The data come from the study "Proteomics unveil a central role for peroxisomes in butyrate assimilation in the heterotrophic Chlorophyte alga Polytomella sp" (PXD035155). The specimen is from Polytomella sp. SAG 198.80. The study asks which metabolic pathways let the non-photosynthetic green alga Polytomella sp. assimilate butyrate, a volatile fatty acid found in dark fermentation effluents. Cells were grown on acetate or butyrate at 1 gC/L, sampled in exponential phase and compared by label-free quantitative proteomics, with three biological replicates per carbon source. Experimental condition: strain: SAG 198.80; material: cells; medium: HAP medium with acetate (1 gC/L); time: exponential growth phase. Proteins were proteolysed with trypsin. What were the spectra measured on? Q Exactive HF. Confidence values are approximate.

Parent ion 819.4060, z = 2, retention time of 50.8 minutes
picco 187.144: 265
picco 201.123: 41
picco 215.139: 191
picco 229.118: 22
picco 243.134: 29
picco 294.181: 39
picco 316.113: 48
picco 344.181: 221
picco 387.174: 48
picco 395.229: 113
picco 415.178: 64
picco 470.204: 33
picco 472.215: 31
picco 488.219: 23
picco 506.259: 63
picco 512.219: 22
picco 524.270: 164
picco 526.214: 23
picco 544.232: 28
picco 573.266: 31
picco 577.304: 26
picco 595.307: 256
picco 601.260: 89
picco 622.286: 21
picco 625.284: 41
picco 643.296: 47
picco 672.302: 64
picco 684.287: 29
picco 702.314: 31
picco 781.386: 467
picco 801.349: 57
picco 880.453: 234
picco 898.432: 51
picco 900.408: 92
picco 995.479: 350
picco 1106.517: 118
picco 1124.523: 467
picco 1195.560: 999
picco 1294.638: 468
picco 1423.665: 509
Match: TLEVAEDVWAETFK (prob. 99%)
Calculated mass: 1636.7985 Da; Precursor error: -0.6 ppm; Explained intensity: 86%; Bond coverage: 11 of 13; Protein match: Fructose-bisphosphate aldolase (PPAR00522_LOCUS4779, A0A7S0USX9); Measured neutral mass: 1636.797 Da; Residues whose order the peaks leave open: T1-L2, F13-K14
Labelled peaks:
187.144,a2
201.123,internal-EV-CO
215.139,b2
229.118,internal-EV
243.134,internal-LE
294.181,y2
316.113,internal-AED
344.181,b3
395.229,y3
472.215,internal-DVWA
506.259,y4-H2O
524.270,y4
595.307,y5
781.386,y6
880.453,y7
995.479,y8
1106.517,y9-H2O
1124.523,y9
1195.560,y10
1294.638,y11
1423.665,y12